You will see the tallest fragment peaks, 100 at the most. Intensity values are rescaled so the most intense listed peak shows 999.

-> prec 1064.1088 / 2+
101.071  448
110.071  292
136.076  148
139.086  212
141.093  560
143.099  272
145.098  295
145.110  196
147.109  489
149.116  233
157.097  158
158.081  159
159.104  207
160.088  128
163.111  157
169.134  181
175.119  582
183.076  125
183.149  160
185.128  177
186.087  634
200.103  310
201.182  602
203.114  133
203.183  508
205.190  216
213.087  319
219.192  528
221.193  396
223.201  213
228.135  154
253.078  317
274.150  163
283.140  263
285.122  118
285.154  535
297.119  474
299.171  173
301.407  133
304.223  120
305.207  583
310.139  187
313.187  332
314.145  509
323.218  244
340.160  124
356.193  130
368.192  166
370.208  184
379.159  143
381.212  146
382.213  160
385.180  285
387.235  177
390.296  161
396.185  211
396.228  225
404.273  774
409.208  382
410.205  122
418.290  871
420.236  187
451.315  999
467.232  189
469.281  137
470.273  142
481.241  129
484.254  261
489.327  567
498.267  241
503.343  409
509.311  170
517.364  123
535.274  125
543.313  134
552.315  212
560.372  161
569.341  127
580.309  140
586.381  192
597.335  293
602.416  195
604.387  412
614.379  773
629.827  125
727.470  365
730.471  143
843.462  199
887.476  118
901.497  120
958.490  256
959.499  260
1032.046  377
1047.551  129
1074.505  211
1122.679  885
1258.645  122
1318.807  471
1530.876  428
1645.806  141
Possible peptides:
#1 IAQGQVPDPVPANIIYK(itraq8) (prob. 0.99)
Modified residues: an iTRAQ 8-plex tag on K17
Chemical formula: C91[13C]7H159N24[15N]O27
Theoretical neutral mass: 2126.2042 Da
Precursor error: -0.6 ppm
Protein: Protein phosphatase 1E (C7M84_001077, A0A423TUP9)
Position in protein: 368-384
Organism: Penaeus vannamei
Observed mass: 2126.203 Da
Residues the ladder does not order: I1-A2, P7-D8, P9-V10, P11-I14
Labelled peaks:
101.07 → Imm-Q
136.08 → Imm-Y
185.13 → b2+
313.19 → b3+
370.21 → b4+
451.32 → y1+
470.27 → a5+
481.24 → b5-NH3+
498.27 → b5+
569.34 → a6+
580.31 → b6-NH3+
597.34 → b6+
614.38 → y2+
727.47 → y3+
1122.68 → y7+
1318.81 → y9+
1530.88 → y11+

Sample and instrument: Sample organism: Penaeus vannamei. The sample: material: hepatopancreas; treatment: white spot syndrome virus infection; time: 12 h post infection. The digesting enzyme was trypsin. Spectrometer: Q Exactive HF.